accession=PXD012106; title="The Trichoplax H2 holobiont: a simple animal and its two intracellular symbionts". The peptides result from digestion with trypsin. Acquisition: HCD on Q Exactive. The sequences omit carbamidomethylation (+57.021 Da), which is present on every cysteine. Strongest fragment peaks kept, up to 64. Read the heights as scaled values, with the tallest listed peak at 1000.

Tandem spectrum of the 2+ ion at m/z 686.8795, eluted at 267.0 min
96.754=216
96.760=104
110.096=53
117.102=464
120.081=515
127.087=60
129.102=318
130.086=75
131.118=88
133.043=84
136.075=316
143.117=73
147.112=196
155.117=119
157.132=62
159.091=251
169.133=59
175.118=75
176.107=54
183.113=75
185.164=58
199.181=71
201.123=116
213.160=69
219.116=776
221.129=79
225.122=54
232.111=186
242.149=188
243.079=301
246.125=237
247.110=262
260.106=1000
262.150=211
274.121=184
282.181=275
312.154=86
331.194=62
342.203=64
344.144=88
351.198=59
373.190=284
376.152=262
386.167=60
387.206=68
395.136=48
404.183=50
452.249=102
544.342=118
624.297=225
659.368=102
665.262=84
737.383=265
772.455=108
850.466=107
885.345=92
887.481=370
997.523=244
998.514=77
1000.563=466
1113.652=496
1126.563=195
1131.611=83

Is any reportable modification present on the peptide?
No modification to report.

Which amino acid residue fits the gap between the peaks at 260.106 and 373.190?
The peaks are 113.084 apart, matching leucine or isoleucine (L/I) with residue mass 113.084.

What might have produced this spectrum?
VCLLDIDVQGIK, probability 0.99

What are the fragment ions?
129.102 = y1-H2O; 130.086 = y1-NH3; 133.043 = C(cam) immonium; 147.112 = y1; 232.111 = a2; 260.106 = b2; 342.203 = internal LLD; 344.144 = internal DID; 373.190 = b3; 387.206 = internal CLL; 544.342 = y5; 659.368 = y6; 772.455 = y7; 887.481 = y8; 1000.563 = y9; 1113.652 = y10
Probably co-isolated: M(ox)VEFILGDTGFK/2 at m/z 686.85, with 247.110 = b2; 376.152 = b3; 452.249 = y4; 624.297 = y6; 737.383 = y7; 850.466 = y8